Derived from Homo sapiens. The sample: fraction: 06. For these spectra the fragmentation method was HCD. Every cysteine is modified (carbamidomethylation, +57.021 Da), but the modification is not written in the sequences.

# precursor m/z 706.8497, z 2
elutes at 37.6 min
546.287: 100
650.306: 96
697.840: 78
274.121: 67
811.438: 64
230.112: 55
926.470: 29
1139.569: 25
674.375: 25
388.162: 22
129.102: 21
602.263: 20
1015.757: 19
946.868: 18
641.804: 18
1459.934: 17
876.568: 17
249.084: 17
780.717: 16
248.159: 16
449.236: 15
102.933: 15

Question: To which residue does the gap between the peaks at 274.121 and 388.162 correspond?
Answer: Subtraction gives 114.041, which matches the residue mass of asparagine (N) (114.043).

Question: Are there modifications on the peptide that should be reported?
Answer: Yes, as follows: deamidation on N5.

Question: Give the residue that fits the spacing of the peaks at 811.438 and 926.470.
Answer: Taking the difference yields 115.032, in agreement with asparagine (N) with deamidation, residue mass 115.027.

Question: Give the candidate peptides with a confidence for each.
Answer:
  ICNVN(+0.98)HKPSNTK, almost certain

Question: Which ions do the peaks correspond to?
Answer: 129.102 = y1-H2O, 248.159 = y2, 274.121 = b2, 388.162 = b3, 449.236 = y4, 546.287 = y5, 602.263 = b5, 641.804 = y11-NH3(2+), 650.306 = y11(2+), 674.375 = y6, 697.840 = precursor-H2O(2+), 811.438 = y7, 926.470 = y8, 1139.569 = y10